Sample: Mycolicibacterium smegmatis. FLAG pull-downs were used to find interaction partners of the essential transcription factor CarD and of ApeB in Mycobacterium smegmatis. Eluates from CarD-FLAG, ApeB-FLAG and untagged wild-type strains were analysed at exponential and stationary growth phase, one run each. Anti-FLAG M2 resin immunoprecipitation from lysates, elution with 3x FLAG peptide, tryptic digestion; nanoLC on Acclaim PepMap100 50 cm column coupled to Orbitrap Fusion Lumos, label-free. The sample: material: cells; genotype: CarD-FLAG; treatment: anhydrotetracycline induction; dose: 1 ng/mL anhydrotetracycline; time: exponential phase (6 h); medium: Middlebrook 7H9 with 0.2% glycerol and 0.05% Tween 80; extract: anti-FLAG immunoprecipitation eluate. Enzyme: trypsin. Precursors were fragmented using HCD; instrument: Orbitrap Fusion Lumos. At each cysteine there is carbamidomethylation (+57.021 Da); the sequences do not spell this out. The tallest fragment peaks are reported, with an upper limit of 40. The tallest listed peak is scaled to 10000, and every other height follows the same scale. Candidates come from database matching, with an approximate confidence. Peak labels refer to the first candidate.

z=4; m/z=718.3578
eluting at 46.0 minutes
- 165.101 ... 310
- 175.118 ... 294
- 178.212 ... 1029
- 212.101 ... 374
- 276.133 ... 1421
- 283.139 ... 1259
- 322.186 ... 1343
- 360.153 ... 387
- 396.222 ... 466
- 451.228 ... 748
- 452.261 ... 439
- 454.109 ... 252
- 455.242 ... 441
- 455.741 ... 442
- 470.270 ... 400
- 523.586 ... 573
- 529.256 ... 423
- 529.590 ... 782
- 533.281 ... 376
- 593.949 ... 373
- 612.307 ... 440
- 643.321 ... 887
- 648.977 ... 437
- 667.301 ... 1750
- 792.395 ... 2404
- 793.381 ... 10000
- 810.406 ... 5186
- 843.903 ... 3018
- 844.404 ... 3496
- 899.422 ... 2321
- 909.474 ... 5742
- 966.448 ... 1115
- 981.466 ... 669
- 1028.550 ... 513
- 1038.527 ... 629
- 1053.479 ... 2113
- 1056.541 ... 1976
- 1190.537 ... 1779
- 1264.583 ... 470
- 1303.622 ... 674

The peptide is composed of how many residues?
26 residues in total.

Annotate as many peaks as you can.
mz,ion
175.118,y1+ +R
322.186,y2+ +F
451.228,y3+ +E
667.301,y5+ +TD
966.448,y8+ +ALD
1053.479,y9+ +S
1190.537,y10+ +H
1303.622,y11+ +L
793.381,y14++ +PGQ
529.256,y14+++
843.903,y15++ +T
981.466,y17++ +FQ
470.270,b4+
810.406,b8+
909.474,b9+ +V
455.242,b9++
1056.541,b10+ +F
643.321,b12++ +QT
452.261,b4-H2O+
792.395,b8-H2O+
1038.527,b10-H2O+
1028.550,a10+
276.133,FQ internal
283.139,PGQ internal
396.222,PGQL internal
533.281,PGQLH internal
455.741,b9++ 13C
529.590,y14+++ 13C
844.404,y15++ 13C

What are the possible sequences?
EAIRPAGDVFQTPGQLHSALDTDEFR (99%)

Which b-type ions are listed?
b4, b8, b9, b10 and b12.

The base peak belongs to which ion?
m/z 793.381 is due to y14++, that is, the last 14 residues (PGQLHSALDTDEFR), charge 2+.

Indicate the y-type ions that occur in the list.
y1, y2, y3, y5, y8, y9, y10, y11, y14, y15 and y17.